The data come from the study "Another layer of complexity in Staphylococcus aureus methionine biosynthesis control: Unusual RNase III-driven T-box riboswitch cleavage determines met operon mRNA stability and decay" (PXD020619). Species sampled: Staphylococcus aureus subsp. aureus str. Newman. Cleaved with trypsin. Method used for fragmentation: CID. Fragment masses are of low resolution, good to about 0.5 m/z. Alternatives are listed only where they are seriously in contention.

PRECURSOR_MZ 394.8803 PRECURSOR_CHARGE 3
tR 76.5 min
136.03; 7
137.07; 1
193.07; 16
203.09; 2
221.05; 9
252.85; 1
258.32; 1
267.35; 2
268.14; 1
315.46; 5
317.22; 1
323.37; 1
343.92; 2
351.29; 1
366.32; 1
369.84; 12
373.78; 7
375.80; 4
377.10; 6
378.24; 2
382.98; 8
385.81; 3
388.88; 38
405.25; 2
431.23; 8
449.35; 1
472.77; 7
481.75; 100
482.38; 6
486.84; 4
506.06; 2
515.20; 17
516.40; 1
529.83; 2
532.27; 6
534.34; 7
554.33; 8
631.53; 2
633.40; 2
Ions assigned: 534.34 y4; 633.40 y5 +V; 373.78 y6^2 +I; 431.23 y7^2 +D; 481.75 y8^2 +T; 221.05 b2 +GY; 515.20 b9^2; 472.77 y8-H2O^2; 554.33 y9-H2O^2; 532.27 b5-H2O; 193.07 a2; 388.88 precursor-H2O^3; 136.03 immonium Y
Sequences that fit:
1. GYTDIVEHLK(+8) 99%
PTMs: a heavy SILAC label on K10 | Elemental formula: C47[13C]6H83N11[15N]2O17 | Calculated monoisotopic mass: 1181.6172 Da | Backbone bonds with an ion: 6 of 9 | Order not fixed by the main ion series: G1-Y2, E7-L9